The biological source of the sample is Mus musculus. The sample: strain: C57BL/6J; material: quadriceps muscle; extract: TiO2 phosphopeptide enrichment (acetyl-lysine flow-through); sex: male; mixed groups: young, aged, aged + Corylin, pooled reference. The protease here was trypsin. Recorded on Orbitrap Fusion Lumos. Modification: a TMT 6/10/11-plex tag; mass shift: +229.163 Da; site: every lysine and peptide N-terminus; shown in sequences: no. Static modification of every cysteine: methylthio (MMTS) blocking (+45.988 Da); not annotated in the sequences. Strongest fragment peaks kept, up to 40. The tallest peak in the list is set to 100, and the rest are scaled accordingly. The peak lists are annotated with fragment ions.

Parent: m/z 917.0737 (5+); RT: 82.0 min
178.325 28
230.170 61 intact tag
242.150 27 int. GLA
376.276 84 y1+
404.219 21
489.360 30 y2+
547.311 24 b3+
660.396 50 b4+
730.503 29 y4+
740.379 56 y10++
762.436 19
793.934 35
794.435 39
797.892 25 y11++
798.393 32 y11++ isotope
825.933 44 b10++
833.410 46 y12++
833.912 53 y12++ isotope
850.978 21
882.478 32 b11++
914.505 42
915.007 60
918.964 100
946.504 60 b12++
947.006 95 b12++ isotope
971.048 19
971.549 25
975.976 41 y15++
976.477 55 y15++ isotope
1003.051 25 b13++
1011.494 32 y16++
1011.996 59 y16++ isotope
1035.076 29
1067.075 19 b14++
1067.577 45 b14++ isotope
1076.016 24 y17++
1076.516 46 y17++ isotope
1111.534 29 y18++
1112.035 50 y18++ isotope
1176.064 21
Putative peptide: M(ox)VALM(ox)QEKNDLQLQVQAEADGLADAEERCDQLIK
ID confidence: confident
Other possibilities: none found
Precursor mass error: +2.6 ppm | Explained intensity: 72% | Protein match: Myosin-4 (Myh4, Q5SX39) | Location: 881-914 | Species: Mus musculus | Measured neutral mass: 4580.332 Da | Residues the ladder does not order: M1-A3, M5-D10, V15-Q16, D20-L22, A25-D30, Q31-L32